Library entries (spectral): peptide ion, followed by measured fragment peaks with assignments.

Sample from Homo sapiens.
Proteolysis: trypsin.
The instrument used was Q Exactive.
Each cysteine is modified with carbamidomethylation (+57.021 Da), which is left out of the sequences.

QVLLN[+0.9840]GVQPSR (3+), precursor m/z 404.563
110.07 3
116.07 3
120.08 3
129.10 7 internal GV-CO
145.06 3
157.10 3 internal GV
158.09 5 y1-NH3
175.12 39 y1
180.11 12 y3++
181.10 4
182.13 7
183.11 10
199.18 7 internal LL-CO
200.14 13 a2
202.12 4
208.11 3
209.09 4
210.12 7 b2-H2O
211.11 3 b2-NH3
213.16 3 internal VL
226.12 4 internal QP
227.18 3 internal LL
228.13 22 b2
228.18 4
235.13 18 y4-H2O++
245.12 6 y2-NH3
256.18 8
262.15 13 y2
272.12 4 internal N[+0.9840]GV
280.13 4
286.14 6 internal LN[+0.9840]G
301.11 4
311.18 5
313.16 7
322.19 6
323.21 11 b3-H2O
324.19 8 b3-NH3
339.20 4
341.19 8 y3-H2O
341.22 18 b3
342.18 9 y3-NH3
359.20 100 y3
399.22 4 internal LLN[+0.9840]G
400.18 4 internal N[+0.9840]GVQ
409.28 4
423.23 12
436.29 4 b4-H2O
437.28 3 b4-NH3
452.23 3
454.30 5 b4
469.25 11 y4-H2O
470.23 28 y4-NH3
487.26 34 y4
513.27 7
536.32 3
551.32 3 b5-H2O
580.35 3
598.36 4 a6
608.34 16 b6-H2O
626.35 9 b6
643.35 3 y6
662.32 5
758.38 6 y7
784.41 4
Estimated confidence: very high, 99%

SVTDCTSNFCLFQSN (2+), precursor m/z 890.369
120.08 5
120.08 100 imm. F
133.04 24 imm. C(cam)
133.06 84 y1
157.06 5
159.11 47 a2
165.10 22
170.09 6
171.08 8
185.06 8
187.11 40 b2
188.10 7 internal QS-CO
198.09 10 internal QS-H2O
199.07 11 internal TD-H2O
202.08 15 y2-H2O
203.07 46 y2-NH3
216.10 18 internal QS
217.08 12 internal TD
220.09 62 y2
233.17 8 internal LF-CO
246.13 10 internal CL-CO
259.11 13
261.16 8 internal LF
262.12 6 internal NF
268.09 6
274.12 19 internal CL
276.07 5 internal DC
276.13 51 internal FQ
286.10 8
288.16 6 b3
308.11 11 internal FC
313.11 18
328.13 5
330.14 46 y3-H2O
331.12 17 y3-NH3
348.15 17 y3
363.17 11 internal FQS
377.11 12 internal TDC
385.17 7 b4-H2O
387.15 5
403.18 8 b4
421.19 21 internal FCL
422.15 6 internal NFC
450.20 7 internal TSNF
477.21 6 y4-H2O
478.16 5 internal TDCT
478.19 14 y4-NH3
495.22 7 y4
545.20 5 b5-H2O
555.24 7
593.20 6
610.23 8
646.25 8 b6-H2O
715.27 5
725.26 6
733.28 5 b7-H2O
826.31 11
865.34 8 b8
977.38 6
994.40 9 b9-H2O
995.38 7 b9-NH3
1012.41 17 b9
1064.39 5
1081.42 11
Estimated confidence: very high, 99%